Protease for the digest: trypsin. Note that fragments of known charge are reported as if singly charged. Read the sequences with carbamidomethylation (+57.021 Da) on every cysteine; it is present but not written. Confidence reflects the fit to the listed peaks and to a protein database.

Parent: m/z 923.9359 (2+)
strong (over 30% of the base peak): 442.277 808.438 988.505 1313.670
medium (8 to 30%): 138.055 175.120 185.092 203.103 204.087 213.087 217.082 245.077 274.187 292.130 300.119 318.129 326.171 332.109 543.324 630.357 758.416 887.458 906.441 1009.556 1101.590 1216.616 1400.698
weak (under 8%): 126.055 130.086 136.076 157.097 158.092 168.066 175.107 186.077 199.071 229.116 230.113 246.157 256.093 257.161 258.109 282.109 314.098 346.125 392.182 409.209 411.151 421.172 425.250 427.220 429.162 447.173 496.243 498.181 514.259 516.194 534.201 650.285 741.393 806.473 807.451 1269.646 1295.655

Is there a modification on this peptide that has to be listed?
No, none to report.

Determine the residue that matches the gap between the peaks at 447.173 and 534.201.
Gap 87.028: serine (S), residue mass 87.032.

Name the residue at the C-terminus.
R (arginine).

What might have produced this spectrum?
TTDESPDLTEQSTPVAR (confident)

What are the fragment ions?
158.092 y1-NH3, 175.107 a2, 175.120 y1, 185.092 b2-H2O, 199.071 int. TD-H2O, 203.103 b2, 213.087 int. PD, 217.082 int. TD, 229.116 int. DL, 230.113 int. EQ-CO, 245.077 int. DE, 246.157 y2, 258.109 int. EQ, 300.119 b3-H2O, 314.098 int. DES-H2O, 318.129 b3, 326.171 int. PDL, 332.109 int. DES, 346.125 int. TDE, 425.250 y4-NH3, 427.220 int. PDLT, 429.162 b4-H2O, 442.277 y4, 447.173 b4, 516.194 b5-H2O, 534.201 b5, 543.324 y5, 630.357 y6, 741.393 y7-NH3, 758.416 y7, 887.458 y8, 988.505 y9, 1101.590 y10, 1216.616 y11, 1295.655 y12-H2O, 1313.670 y12, 1400.698 y13